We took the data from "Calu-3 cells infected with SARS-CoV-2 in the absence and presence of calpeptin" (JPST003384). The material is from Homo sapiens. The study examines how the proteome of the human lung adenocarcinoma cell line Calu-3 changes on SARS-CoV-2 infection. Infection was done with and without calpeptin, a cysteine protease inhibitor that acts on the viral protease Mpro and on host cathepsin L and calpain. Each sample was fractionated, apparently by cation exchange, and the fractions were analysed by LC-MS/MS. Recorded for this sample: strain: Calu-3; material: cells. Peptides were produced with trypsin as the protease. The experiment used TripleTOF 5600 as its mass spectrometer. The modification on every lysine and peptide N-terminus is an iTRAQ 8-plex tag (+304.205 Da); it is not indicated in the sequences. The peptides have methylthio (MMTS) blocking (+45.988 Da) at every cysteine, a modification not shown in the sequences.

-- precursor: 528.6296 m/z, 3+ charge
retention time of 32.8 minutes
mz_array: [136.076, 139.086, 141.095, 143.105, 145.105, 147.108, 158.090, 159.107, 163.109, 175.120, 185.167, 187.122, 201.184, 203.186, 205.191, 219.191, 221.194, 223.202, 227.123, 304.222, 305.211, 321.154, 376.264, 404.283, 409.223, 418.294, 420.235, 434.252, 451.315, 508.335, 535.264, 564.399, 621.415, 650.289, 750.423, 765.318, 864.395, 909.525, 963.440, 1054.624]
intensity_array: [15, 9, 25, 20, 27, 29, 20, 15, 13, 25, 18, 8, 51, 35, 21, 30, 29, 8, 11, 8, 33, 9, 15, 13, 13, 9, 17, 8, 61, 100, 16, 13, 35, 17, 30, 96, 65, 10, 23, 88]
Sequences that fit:
1. DDDDVVIGK (prob. 99%)
Theoretical neutral mass: 1582.8664 Da; Precursor mass error: +0.4 ppm; Matched intensity: 43%; Cleavages seen: 8 of 8; Source protein: Actin-related protein 2/3 complex subunit 2 (ARPC2, O15144); Observed mass: 1582.867 Da; Stretches of unproven order: none
Assigned peaks: 305.211 (whole tag), 420.235 (b(1)), 451.315 (y(1)), 508.335 (y(2)), 535.264 (b(2)), 621.415 (y(3)), 650.289 (b(3)), 765.318 (b(4)), 864.395 (b(5)), 963.440 (b(6))